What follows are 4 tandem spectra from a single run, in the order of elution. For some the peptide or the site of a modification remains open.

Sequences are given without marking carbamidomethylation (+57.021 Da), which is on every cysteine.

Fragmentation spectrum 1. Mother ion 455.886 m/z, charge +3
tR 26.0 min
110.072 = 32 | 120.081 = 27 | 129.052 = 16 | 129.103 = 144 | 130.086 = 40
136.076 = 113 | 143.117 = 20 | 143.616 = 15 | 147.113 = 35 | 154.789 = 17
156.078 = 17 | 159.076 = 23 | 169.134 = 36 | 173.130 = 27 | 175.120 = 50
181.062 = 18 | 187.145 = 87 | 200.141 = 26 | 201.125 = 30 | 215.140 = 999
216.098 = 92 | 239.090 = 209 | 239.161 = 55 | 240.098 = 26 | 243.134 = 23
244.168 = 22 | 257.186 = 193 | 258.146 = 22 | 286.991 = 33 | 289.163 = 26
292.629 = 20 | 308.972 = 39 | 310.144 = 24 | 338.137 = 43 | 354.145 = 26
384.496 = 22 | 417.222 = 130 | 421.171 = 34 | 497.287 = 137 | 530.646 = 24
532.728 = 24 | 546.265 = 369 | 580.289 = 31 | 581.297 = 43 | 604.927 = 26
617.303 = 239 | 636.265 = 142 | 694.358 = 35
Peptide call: none found
Observed mass: 1364.636 Da

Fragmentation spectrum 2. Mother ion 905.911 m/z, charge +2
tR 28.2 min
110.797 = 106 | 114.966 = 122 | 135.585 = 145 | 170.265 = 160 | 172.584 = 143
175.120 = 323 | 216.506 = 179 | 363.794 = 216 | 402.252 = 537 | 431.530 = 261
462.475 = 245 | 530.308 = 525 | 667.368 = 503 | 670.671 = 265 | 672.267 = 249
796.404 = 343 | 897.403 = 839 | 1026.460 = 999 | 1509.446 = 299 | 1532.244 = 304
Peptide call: WENQNIDDQ[+0.9840]HQNLR - probable, 95%
Formula: C75H111N25O28
Calculated mass: 1809.8030 Da
Bond coverage: 7 of 13
Protein's organism: Homo sapiens
Observed mass: 1809.807 Da
Explained peaks: 1026.46 is y8 | 897.40 is precursor-NH3²⁺ | 402.25 is y3 | 530.31 is y4 | 667.37 is y5 | 796.40 is y6 | 175.12 is y1 | 672.27 is b5

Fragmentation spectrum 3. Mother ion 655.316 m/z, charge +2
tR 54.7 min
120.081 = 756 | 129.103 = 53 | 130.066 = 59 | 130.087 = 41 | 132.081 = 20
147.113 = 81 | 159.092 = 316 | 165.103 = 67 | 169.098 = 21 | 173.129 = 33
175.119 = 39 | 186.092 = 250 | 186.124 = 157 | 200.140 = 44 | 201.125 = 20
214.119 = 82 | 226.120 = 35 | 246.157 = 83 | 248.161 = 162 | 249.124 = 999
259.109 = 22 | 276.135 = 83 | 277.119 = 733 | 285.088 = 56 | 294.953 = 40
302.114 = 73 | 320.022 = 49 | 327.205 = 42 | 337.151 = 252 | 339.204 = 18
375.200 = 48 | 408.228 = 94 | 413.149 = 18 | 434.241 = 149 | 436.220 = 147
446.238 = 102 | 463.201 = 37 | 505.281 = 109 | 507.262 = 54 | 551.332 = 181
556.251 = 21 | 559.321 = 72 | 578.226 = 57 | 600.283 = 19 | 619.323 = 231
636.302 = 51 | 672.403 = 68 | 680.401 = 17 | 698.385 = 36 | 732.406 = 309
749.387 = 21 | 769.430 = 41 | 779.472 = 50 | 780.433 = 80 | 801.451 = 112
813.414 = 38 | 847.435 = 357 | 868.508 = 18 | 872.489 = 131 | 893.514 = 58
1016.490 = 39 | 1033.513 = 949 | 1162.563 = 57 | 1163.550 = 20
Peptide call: FQ[+0.9840]WDLNAWTK - secure, 99%
Formula: C63H84N14O17
Calculated mass: 1308.6139 Da
Bond coverage: 9 of 9
Protein's organism: Homo sapiens
Observed mass: 1308.617 Da
Explained peaks: 249.12 is a2 | 1033.51 is y8 | 120.08 is imm. F | 277.12 is b2 | 847.44 is y7 | 159.09 is imm. W | 732.41 is y6 | 619.32 is y5 | 248.16 is y2 | 434.24 is y3 | 505.28 is y4 | 147.11 is y1 | 302.11 is int WD | 578.23 is b4 | 1162.56 is y9 | 129.10 is y1-H2O | 130.09 is y1-NH3 | 1016.49 is y8-NH3 | 463.20 is b3 | 259.11 is b2-H2O

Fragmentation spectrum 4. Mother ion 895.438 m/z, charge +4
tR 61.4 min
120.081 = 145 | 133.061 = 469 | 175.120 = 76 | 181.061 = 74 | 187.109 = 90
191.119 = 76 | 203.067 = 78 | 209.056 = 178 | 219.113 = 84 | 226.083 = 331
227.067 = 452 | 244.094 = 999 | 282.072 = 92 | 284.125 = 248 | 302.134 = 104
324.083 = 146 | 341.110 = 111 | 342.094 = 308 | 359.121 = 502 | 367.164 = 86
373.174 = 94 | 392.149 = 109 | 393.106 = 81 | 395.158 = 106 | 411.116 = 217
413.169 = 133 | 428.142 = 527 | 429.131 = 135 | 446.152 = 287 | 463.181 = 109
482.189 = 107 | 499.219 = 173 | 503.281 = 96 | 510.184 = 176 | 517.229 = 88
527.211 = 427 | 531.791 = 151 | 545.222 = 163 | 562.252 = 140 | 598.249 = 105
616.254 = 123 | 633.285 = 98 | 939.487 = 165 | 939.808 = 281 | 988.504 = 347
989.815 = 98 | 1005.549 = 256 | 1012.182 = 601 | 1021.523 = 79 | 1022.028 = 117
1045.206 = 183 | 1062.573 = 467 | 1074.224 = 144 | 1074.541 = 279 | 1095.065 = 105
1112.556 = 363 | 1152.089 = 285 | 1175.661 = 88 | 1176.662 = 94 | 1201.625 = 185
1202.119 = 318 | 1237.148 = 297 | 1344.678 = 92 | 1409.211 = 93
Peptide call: DQDSVAFEDVAVNFTHEEWALLGPSQKNLYR - secure, 99%
Formula: C160H236N42O52
Calculated mass: 3577.7114 Da
Bond coverage: 15 of 30
Protein's organism: Homo sapiens
Observed mass: 3577.723 Da
Explained peaks: 244.09 is b2 | 1012.18 is y26³⁺ | 428.14 is b4-H2O | 359.12 is b3 | 1062.57 is y9 | 227.07 is b2-NH3 | 527.21 is b5-H2O | 1112.56 is y29³⁺ | 988.50 is y25³⁺ | 226.08 is b2-H2O | 1202.12 is y20²⁺ M+1 | 342.09 is b3-NH3 | 1237.15 is y21²⁺ | 446.15 is b4 | 1152.09 is y19²⁺ | 1005.55 is y8 | 284.13 is int DSV-H2O | 1201.63 is y20²⁺ | 1045.21 is y27³⁺ | 939.49 is y24³⁺ | 545.22 is b5 | 531.79 is y9²⁺ | 120.08 is imm. F | 1074.22 is y28³⁺ | 429.13 is b4-NH3 | 616.25 is b6 | 1022.03 is y17²⁺ M+1 | 341.11 is b3-H2O | 392.15 is int FED | 1095.07 is y18²⁺ | 598.25 is b6-H2O | 302.13 is int DSV | 503.28 is y8²⁺ | 373.17 is int DSVA | 1176.66 is y10 M+1 | 187.11 is int SV | 517.23 is a5 | 1175.66 is y10 | 219.11 is int AF | 1021.52 is y17²⁺ | 203.07 is int DS | 175.12 is y1 | 191.12 is int AF-CO

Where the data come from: This one is from Homo sapiens. Proteolytic enzyme: trypsin. Fragmentation = HCD.